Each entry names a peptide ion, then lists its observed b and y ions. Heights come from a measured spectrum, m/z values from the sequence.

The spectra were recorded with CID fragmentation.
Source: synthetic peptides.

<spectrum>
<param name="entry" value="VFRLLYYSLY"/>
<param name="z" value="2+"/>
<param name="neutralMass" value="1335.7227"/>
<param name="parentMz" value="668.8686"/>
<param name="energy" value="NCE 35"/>
<mzs>247.1441 295.1652 315.2103 382.1973 403.2452 478.2737 516.3293 521.7897 545.2606 578.3317 619.3344 629.4133 708.3239 792.4767 821.4080 934.4921 955.5400 1042.5720 1090.5931 1155.6561 1237.6616</mzs>
<intensities>1 24 1 16 7 2 6 31 58 100 1 69 42 71 2 6 67 52 6 38 1</intensities>
<label>"b2" "y2" "b5²⁺" "y3" "b3" "b7²⁺" "b4" "b8²⁺" "y4" "b9²⁺" "y9²⁺" "b5" "y5" "b6" "y6" "y7" "b7" "b8" "y8" "b9" "y9"</label>
</spectrum>

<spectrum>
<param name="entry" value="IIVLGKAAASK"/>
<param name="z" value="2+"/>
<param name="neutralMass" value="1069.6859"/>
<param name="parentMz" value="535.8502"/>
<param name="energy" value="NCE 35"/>
<mzs>227.1754 234.1448 305.1819 316.6899 326.2438 373.2320 376.2191 422.7662 439.3279 447.2562 462.7975 479.3082 496.3493 575.3511 624.4443 632.3726 695.4814 745.4567 766.5186 837.5557 844.5251 924.5877 957.6091</mzs>
<intensities>30 3 2 1 30 6 3 100 6 8 1 18 2 7 1 57 3 44 3 5 61 3 1</intensities>
<label>"b2" "y2" "y3" "y7²⁺" "b3" "y8²⁺" "y4" "y9²⁺" "b4" "y5" "b10²⁺" "y10²⁺" "b5" "y6" "b6" "y7" "b7" "y8" "b8" "b9" "y9" "b10" "y10"</label>
</spectrum>

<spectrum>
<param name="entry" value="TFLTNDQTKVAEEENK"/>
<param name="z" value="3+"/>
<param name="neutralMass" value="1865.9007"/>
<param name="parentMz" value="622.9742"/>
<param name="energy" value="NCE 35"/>
<mzs>249.1234 260.1241 261.1557 324.6454 360.1639 362.2074 390.1983 463.2551 473.7456 519.2409 524.2695 525.2667 574.8010 577.2980 588.2988 610.3195 645.8123 648.2835 674.8408 692.3250 702.8337 719.3206 739.3621 753.3575 803.8834 809.8996 818.3890 820.3835 860.9048 921.4312 946.4840 1047.5317 1049.5262 1148.5946 1175.5902 1219.6317 1348.6743 1477.7169 1505.7078</mzs>
<intensities>9 1 1 1 1 3 1 1 1 1 1 1 1 1 1 2 1 2 1 1 7 3 1 28 1 100 1 1 1 1 1 1 1 1 1 1 1 1 1</intensities>
<label>"b2" "y4²⁺" "y2" "y5²⁺" "y6²⁺" "b3" "y3" "b4" "y8²⁺" "y4" "y9²⁺" "b9²⁺" "b10²⁺" "b5" "y10²⁺" "b11²⁺" "y11²⁺" "y5" "b12²⁺" "b6" "y12²⁺" "y6" "b13²⁺" "y13²⁺" "b14²⁺" "y14²⁺" "y7" "b7" "b15²⁺" "b8" "y8" "y9" "b9" "b10" "y10" "b11" "b12" "b13" "y13"</label>
</spectrum>